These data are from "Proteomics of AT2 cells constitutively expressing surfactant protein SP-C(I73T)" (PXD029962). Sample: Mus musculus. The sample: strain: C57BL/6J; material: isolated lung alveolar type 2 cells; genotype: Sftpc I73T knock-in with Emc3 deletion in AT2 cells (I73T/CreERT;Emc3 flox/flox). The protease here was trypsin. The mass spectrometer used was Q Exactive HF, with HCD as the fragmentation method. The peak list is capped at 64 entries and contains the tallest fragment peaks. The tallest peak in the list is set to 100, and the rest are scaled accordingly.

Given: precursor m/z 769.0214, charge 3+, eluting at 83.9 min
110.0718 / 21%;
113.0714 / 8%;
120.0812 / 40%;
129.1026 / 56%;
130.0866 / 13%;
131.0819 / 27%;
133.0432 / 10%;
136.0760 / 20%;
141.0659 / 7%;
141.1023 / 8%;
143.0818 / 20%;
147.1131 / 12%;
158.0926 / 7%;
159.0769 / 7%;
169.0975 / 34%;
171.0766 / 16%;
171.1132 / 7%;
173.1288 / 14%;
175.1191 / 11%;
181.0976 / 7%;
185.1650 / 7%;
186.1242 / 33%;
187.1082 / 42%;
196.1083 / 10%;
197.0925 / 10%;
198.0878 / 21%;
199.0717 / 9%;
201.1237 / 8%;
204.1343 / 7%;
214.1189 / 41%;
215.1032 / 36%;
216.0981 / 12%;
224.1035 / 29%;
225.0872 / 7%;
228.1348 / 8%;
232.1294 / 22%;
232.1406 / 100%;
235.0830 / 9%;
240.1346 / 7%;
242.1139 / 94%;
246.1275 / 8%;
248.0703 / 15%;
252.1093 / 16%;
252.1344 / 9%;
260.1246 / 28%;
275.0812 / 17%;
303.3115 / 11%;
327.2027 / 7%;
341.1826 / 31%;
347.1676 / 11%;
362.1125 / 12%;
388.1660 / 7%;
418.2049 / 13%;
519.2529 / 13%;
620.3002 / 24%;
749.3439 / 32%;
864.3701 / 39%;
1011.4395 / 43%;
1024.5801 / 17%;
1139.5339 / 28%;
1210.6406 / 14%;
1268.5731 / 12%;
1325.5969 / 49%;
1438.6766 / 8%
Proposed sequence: [Carbamidomethyl]-TTVFSC[Carbamidomethyl]NLGEKFDETTADGR
Conf.: 90%
Theoretical neutral mass: 2304.0328 Da
Precursor error: +4.1 ppm
Intensity explained: 56%
Bonds covered: 15 of 19
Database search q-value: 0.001
Order taken from the database: V3-N7
Annotated peaks: 120.0812 (Imm-F), 131.0819 (a1), 133.0432 (Imm-C(cam)), 158.0926 (y1-NH3), 159.0769 (b1), 171.1132 (int LG), 173.1288 (int TV-CO), 175.1191 (y1), 201.1237 (int TV), 228.1348 (int NL), 232.1294 (a2), 232.1406 (y2), 242.1139 (b2-H2O), 248.0703 (int SC[Carbamidomethyl]), 260.1246 (b2), 275.0812 (int C[Carbamidomethyl]N), 341.1826 (b3-H2O), 347.1676 (y3), 362.1125 (int SC[Carbamidomethyl]N), 388.1660 (int C[Carbamidomethyl]NL), 418.2049 (y4), 519.2529 (y5), 620.3002 (y6), 749.3439 (y7), 864.3701 (y8), 1011.4395 (y9), 1139.5339 (y10), 1268.5731 (y11), 1325.5969 (y12), 1438.6766 (y13)